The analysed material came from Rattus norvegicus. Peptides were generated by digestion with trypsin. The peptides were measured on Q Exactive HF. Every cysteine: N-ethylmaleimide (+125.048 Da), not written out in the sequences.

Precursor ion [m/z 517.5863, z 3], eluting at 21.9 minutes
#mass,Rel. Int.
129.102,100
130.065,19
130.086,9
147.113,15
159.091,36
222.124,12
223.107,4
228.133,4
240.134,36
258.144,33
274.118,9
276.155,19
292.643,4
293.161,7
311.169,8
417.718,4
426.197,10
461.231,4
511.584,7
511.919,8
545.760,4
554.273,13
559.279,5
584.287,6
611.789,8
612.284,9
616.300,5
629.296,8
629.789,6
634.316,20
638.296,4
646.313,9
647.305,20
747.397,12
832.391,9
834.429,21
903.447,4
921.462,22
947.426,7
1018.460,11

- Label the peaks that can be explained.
  y1 +K at 147.113; y2 +E at 276.155; y5 +SRD at 634.316; y6 +L at 747.397; y7 +S at 834.429; y7^2 at 417.718; y8 +S at 921.462; y8^2 at 461.231; y9^2 +W at 554.273; y10^2 +D at 611.789; y11^2 +A at 647.305; b2 +EK at 258.144; b11^2 at 638.296; y1-H2O at 129.102; y1-NH3 at 130.086; y5-H2O at 616.300; y8-H2O at 903.447; y9-NH3^2 at 545.760; b2-H2O at 240.134; b3-H2O at 311.169; b4-H2O at 426.197; b11-H2O^2 at 629.296; b11-NH3^2 at 629.789; prec-H2O^3 at 511.584; int(WS) at 274.118; imm. W at 159.091; prec-H2O^3 isotope at 511.919

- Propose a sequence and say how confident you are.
  EKADWSSLSRDEK
Assignment confidence: 0.99

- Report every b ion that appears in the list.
  b2 and b11.

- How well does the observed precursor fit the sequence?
  Referenced to the computed m/z of 517.5864, the error is -0.1 ppm.

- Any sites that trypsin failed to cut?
  The count is 2, after K2 and R10.